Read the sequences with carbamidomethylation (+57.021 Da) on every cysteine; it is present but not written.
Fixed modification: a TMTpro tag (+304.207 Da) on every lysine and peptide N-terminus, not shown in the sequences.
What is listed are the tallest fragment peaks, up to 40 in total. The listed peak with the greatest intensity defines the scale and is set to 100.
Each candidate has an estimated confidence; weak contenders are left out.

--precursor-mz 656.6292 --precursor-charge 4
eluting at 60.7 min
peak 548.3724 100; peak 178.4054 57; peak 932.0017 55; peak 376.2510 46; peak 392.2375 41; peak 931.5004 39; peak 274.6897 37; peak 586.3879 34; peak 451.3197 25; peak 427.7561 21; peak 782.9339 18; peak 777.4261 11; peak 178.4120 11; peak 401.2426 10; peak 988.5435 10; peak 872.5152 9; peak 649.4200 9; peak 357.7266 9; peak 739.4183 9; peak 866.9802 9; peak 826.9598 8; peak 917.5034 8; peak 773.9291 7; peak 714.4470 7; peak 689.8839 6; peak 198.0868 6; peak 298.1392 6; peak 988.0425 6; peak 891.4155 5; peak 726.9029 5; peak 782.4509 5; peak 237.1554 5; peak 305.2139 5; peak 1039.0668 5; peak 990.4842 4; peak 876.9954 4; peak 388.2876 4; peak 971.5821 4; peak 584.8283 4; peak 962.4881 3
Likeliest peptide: APLQSAVVTNAVSPAELTPK plus a sodium ion in place of a proton (+21.982 Da), site not determined (prob. 0.90)
Source protein: Zinc finger protein 532 (ZNF532, Q9HCE3)
Annotation: 548.3724 is y2+ | 376.2510 is b1+ | 274.6897 is y2++ | 586.3879 is b3+ | 451.3197 is y1+ | 777.4261 is y12++ | 872.5152 is b6+ | 649.4200 is y3+ | 826.9598 is y13++ | 714.4470 is b4+ | 726.9029 is y11++ | 305.2139 is tag ion | 971.5821 is b7+ | 584.8283 is y8++

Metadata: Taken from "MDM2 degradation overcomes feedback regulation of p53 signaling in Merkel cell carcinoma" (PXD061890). The sample was obtained from Homo sapiens. Cells lysed in 8 M urea/EPPS, reduced (TCEP), alkylated (iodoacetamide), methanol-chloroform precipitated, trypsin digested, TMT labelled and fractionated; analysed on Orbitrap Fusion Lumos. Peptides were produced with trypsin as the protease. Tandem mass spectra were obtained on Orbitrap Fusion Lumos by means of HCD fragmentation.